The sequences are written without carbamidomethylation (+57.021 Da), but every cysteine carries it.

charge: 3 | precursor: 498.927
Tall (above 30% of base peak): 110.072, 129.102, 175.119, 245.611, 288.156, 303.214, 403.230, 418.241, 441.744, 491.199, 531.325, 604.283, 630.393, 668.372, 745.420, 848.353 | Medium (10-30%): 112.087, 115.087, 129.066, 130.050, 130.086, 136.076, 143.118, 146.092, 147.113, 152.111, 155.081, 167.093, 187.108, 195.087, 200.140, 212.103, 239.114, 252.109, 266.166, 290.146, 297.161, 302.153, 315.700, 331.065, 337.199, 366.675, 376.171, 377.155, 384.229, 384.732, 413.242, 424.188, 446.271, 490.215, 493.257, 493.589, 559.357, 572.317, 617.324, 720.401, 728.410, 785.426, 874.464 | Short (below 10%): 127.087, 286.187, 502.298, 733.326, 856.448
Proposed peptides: {"QQHNLEDVLDRK": "near certain"}
Mods: none | Calculated monoisotopic mass: 1493.7587 Da | Intensity explained: 57% | Cleavages seen: 7 of 11 | From protein: Glutamate synthase [NADPH] large chain (gltB, B6EKZ4) | Protein's organism: Aliivibrio salmonicida | Precursor neutral mass: 1493.759 Da | Order not shown by the fragments: Q1-L5
Annotated peaks: 110.072 = immonium H, 112.087 = immonium R-NH3, 129.102 = y1-H2O, 130.086 = y1-NH3, 147.113 = y1, 152.111 = y2²⁺, 239.114 = b2-H2O, 245.611 = b4-H2O²⁺, 252.109 = int HN, 266.166 = y4²⁺, 286.187 = y2-NH3, 302.153 = b5-H2O²⁺, 303.214 = y2, 315.700 = y5²⁺, 366.675 = b6-H2O²⁺, 376.171 = b3-H2O, 377.155 = b3-NH3, 418.241 = y3, 424.188 = b7-H2O²⁺, 490.215 = b4-H2O, 491.199 = b4-NH3, 531.325 = y4, 604.283 = b5-NH3, 630.393 = y5, 733.326 = b6-NH3, 745.420 = y6, 848.353 = b7-NH3, 856.448 = y7-H2O, 874.464 = y7

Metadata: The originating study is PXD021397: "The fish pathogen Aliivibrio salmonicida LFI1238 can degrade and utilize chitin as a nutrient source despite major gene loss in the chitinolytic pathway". Origin (species): Aliivibrio salmonicida LFI1238. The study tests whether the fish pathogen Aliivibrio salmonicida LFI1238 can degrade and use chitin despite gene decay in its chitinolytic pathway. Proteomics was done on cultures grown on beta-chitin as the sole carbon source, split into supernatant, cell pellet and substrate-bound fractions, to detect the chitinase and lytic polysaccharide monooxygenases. Sample conditions: strain: LFI1238; medium: minimal medium with 1% beta-chitin as sole carbon source; time: mid-exponential phase. Proteins were subjected to digestion with trypsin. Instrument: Q Exactive, HCD.